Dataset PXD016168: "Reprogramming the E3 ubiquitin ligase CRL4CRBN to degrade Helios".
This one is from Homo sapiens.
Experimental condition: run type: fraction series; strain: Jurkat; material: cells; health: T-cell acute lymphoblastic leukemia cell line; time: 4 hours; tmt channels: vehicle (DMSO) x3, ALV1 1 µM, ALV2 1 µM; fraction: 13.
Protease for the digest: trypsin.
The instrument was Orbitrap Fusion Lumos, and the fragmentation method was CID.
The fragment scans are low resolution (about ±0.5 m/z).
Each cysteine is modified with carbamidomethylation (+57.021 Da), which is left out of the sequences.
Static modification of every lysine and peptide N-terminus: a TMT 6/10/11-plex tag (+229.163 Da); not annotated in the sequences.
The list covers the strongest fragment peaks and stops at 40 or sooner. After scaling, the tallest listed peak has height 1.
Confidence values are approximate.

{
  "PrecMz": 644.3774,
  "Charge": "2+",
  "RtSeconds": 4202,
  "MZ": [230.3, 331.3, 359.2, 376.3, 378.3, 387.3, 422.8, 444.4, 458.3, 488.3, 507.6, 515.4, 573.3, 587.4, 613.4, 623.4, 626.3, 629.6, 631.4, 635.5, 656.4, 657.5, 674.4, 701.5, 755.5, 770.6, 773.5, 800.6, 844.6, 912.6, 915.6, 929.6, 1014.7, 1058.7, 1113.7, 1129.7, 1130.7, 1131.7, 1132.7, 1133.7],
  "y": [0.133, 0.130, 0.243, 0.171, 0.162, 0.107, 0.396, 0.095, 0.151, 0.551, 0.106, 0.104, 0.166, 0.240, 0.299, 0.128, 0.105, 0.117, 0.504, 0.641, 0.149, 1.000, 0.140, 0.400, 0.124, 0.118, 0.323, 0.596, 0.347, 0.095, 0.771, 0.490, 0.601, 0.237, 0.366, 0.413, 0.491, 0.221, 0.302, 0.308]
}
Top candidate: EEVSVAAVVR (prob. 99%)
Formula: C53[13C]4H99N14[15N]O18; Calculated mass: 1286.7397 Da; Error: +0.4 ppm; Cleavages seen: 9 of 9; Source protein: Codanin-1 (CDAN1, Q8IWY9); Position in protein: 11-20; Neutral mass: 1286.740 Da
Explained peaks: 331.3 is a1, 359.2 is b1, 444.4 is y4, 488.3 is b2, 515.4 is y5, 587.4 is b3, 635.5 is precursor-H2O++, 656.4 is b4-H2O, 674.4 is b4, 701.5 is y7, 755.5 is b5-H2O, 773.5 is b5, 800.6 is y8, 844.6 is b6, 912.6 is y9-NH3, 915.6 is b7, 929.6 is y9, 1014.7 is b8, 1113.7 is b9